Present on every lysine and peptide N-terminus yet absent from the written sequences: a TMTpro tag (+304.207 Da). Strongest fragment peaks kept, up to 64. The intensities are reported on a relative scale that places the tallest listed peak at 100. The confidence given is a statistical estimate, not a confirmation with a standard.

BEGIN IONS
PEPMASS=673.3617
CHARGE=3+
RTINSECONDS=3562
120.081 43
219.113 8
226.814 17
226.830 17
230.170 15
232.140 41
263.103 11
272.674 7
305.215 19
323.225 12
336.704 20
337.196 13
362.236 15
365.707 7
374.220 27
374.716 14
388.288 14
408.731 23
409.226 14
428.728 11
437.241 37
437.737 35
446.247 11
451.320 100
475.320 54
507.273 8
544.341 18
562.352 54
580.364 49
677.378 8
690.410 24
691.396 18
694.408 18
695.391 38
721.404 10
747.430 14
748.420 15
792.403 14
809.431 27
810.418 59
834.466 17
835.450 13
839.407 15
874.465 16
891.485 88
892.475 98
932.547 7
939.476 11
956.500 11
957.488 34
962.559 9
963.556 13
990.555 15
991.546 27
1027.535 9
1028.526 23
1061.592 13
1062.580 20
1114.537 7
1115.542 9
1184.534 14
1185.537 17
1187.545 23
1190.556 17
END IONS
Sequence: GLSQGSGVAFDN(deam)EK, probability 0.95
Modified residues: deamidation on N12
Chemical formula: C75[13C]14H142N18[15N]4O30
Intensity explained: 51%
Observed mass: 2017.063 Da
Matched peaks: 451.320 (y1) | 891.485 (b7) | 810.418 (y4) | 475.320 (b2) | 562.352 (b3) | 580.364 (y2) | 120.081 (imm(F)) | 695.391 (y3) | 957.488 (y5) | 690.410 (b4) | 1028.526 (y6) | 305.215 (whole tag) | 544.341 (b3-H2O) | 834.466 (b6) | 874.465 (b7-NH3) | 362.236 (b1) | 990.555 (b8) | 792.403 (y4-H2O) | 747.430 (b5) | 1061.592 (b9) | 939.476 (y5-H2O) | 263.103 (internal FD) | 962.559 (a8) | 219.113 (internal AF) | 677.378 (y3-H2O)

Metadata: Digest: trypsin. The experiment used Orbitrap Fusion Lumos as its mass spectrometer.